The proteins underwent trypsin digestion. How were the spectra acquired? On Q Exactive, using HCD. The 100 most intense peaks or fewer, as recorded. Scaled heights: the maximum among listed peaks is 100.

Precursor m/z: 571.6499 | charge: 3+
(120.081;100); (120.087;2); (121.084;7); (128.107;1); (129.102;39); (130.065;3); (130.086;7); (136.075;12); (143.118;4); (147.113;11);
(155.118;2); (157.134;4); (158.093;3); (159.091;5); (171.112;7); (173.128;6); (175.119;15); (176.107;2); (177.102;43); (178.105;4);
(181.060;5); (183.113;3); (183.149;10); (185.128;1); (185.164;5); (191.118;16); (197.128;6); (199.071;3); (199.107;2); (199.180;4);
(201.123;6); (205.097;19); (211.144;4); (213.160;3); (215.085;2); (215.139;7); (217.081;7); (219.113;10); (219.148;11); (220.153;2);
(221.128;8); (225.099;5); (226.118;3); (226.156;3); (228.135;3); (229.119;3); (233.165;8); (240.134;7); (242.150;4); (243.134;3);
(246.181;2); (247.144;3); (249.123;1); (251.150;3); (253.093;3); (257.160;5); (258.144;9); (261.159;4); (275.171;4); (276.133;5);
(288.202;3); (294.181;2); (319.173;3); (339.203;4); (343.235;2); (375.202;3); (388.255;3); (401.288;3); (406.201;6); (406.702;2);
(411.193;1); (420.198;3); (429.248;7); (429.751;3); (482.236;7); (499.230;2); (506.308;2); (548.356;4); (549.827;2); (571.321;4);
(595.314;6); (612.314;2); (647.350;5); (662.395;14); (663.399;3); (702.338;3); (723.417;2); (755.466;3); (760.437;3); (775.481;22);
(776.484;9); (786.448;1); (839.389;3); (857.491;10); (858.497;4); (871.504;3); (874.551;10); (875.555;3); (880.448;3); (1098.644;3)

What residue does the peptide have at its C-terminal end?
The residue is arginine (R).

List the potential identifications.
DEKEISHVLNFLIR (confidence 99%)

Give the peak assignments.
imm F (120.08), imm F 13C (121.08), y1-NH3 (158.09), y1 (175.12), a2 (217.08), y2 (288.20), int(LNF) (375.20), y3 (401.29), b7-H2O++ (411.19), b7++ (420.20), y8++ (506.31), y4 (548.36), y9++ (549.83), y5 (662.40), y5 13C (663.40), y6 (775.48), y6 13C (776.48), b7 (839.39), y7 (874.55), y7 13C (875.56), y9 (1098.64)